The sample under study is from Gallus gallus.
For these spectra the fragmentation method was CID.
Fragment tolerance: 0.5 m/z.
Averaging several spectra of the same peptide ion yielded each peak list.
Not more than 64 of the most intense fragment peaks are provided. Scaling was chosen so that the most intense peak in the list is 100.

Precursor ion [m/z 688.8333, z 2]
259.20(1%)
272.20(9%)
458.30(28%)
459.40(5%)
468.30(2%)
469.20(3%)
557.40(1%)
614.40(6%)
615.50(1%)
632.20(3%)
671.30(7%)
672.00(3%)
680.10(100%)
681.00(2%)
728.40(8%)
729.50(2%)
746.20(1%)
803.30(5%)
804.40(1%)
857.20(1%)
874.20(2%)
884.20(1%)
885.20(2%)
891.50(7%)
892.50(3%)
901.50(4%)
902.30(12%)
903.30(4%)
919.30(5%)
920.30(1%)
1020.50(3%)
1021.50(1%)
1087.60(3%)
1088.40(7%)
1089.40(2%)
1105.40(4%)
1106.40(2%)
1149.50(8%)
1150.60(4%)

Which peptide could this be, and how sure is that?
1) QVEEYNGVWPR	almost certain

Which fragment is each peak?
272.20 -> y2, 458.30 -> y3, 459.40 -> y3 iso1, 469.20 -> b4-17, 557.40 -> y4, 614.40 -> y5, 615.50 -> y5 iso1, 632.20 -> b5-17, 680.10 -> prec-18(2+), 728.40 -> y6, 729.50 -> y6 iso1, 803.30 -> b7-17, 804.40 -> b7-17 iso1, 891.50 -> y7, 892.50 -> y7 iso1, 901.50 -> b8-18, 902.30 -> b8-17, 903.30 -> b8-17 iso1, 919.30 -> b8, 920.30 -> b8 iso1, 1020.50 -> y8, 1021.50 -> y8 iso1, 1087.60 -> b9-18, 1088.40 -> b9-17, 1089.40 -> b9-17 iso1, 1105.40 -> b9, 1106.40 -> b9 iso1, 1149.50 -> y9, 1150.60 -> y9 iso1

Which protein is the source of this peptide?
Vitellogenin-2 (VTG2, P02845), residues 76 to 86.

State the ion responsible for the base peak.
What appears at m/z 680.10 is prec-18(2+), namely the whole peptide after loss of water.

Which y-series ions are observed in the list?
y2, y3, y4, y5, y6, y7, y8 and y9.